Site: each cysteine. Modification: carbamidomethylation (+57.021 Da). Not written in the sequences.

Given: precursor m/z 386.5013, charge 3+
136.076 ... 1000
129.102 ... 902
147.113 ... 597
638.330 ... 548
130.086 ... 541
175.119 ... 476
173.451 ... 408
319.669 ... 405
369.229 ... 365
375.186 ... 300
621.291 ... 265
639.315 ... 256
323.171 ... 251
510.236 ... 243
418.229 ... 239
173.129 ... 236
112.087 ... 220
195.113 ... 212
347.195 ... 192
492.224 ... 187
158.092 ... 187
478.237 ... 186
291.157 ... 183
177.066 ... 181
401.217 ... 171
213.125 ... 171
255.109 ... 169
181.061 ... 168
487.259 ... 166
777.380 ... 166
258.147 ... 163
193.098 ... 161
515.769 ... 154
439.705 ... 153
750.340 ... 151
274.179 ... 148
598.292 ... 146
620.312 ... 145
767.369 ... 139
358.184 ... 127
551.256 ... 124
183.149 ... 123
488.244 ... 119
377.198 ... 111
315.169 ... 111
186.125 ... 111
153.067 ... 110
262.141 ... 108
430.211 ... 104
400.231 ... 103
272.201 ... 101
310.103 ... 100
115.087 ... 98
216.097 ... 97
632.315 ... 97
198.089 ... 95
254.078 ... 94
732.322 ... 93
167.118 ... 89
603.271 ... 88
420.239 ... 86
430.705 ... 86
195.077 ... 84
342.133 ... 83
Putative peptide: M(ox)NEEGYRDK, probability 98%
PTMs: oxidation on M1; Calculated mass: 1156.4819 Da; Error: +0.2 ppm; Protein's organism: Fusobacterium nucleatum
Peak identities:
136.076 ... 1000 "imm. Y"
129.102 ... 902 "y1-H2O"
147.113 ... 597 "y1"
638.330 ... 548 "y5"
130.086 ... 541 "y1-NH3"
175.119 ... 476 "?"
173.451 ... 408 "?"
319.669 ... 405 "y5^2"
369.229 ... 365 "?"
375.186 ... 300 "y6-H2O^2"
621.291 ... 265 "y5-NH3"
639.315 ... 256 "?"
323.171 ... 251 "?"
510.236 ... 243 "?"
418.229 ... 239 "?"
173.129 ... 236 "?"
112.087 ... 220 "imm. R-NH3"
195.113 ... 212 "?"
347.195 ... 192 "?"
492.224 ... 187 "int GYRD"
158.092 ... 187 "?"
478.237 ... 186 "?"
291.157 ... 183 "y4^2"
177.066 ... 181 "?"
401.217 ... 171 "y3-NH3"
213.125 ... 171 "?"
255.109 ... 169 "?"
181.061 ... 168 "?"
487.259 ... 166 "?"
777.380 ... 166 "?"
258.147 ... 163 "?"
193.098 ... 161 "?"
515.769 ... 154 "?"
439.705 ... 153 "y7-H2O^2"
750.340 ... 151 "y6-NH3"
274.179 ... 148 "?"
598.292 ... 146 "?"
620.312 ... 145 "y5-H2O"
767.369 ... 139 "y6"
358.184 ... 127 "?"
551.256 ... 124 "?"
183.149 ... 123 "?"
488.244 ... 119 "?"
377.198 ... 111 "?"
315.169 ... 111 "?"
186.125 ... 111 "?"
153.067 ... 110 "?"
262.141 ... 108 "y2"
430.211 ... 104 "?"
400.231 ... 103 "y3-H2O"
272.201 ... 101 "?"
310.103 ... 100 "?"
115.087 ... 98 "?"
216.097 ... 97 "?"
632.315 ... 97 "?"
198.089 ... 95 "b2-CH4SO"
254.078 ... 94 "?"
732.322 ... 93 "?"
167.118 ... 89 "?"
603.271 ... 88 "?"
420.239 ... 86 "?"
430.705 ... 86 "?"
195.077 ... 84 "?"
342.133 ... 83 "?"

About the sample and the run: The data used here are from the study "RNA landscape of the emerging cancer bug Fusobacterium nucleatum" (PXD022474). The sample originates from Fusobacterium nucleatum subsp. nucleatum ATCC 23726. Experimental condition: strain: ATCC 23726. Digest: trypsin. Acquired on Orbitrap Fusion with HCD.